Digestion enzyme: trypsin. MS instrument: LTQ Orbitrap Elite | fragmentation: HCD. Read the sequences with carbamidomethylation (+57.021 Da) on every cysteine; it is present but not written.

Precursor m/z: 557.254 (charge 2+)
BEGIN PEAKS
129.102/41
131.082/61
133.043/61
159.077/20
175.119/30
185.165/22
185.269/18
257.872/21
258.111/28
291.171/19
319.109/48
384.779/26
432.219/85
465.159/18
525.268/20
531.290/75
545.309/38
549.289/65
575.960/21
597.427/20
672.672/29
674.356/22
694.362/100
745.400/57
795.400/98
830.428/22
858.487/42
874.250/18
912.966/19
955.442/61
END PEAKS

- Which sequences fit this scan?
  1. SACTYVGAER, probability 99%

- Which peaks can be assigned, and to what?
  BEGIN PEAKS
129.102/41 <?>
131.082/61 <a2>
133.043/61 <Imm-C(cam)>
159.077/20 <b2>
175.119/30 <y1>
185.165/22 <?>
185.269/18 <?>
257.872/21 <?>
258.111/28 <GAE internal>
291.171/19 <?>
319.109/48 <b3>
384.779/26 <?>
432.219/85 <y4>
465.159/18 <?>
525.268/20 <?>
531.290/75 <y5>
545.309/38 <?>
549.289/65 <?>
575.960/21 <?>
597.427/20 <?>
672.672/29 <?>
674.356/22 <?>
694.362/100 <y6>
745.400/57 <?>
795.400/98 <y7>
830.428/22 <?>
858.487/42 <?>
874.250/18 <?>
912.966/19 <?>
955.442/61 <y8>
END PEAKS

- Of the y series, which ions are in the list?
  y1, y4, y5, y6, y7 and y8.

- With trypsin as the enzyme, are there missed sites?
  None.

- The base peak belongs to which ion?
  The peak at m/z 694.362 is the ion y6, which here means the last 6 residues (YVGAER), charge 1+.

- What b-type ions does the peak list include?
  b2 and b3.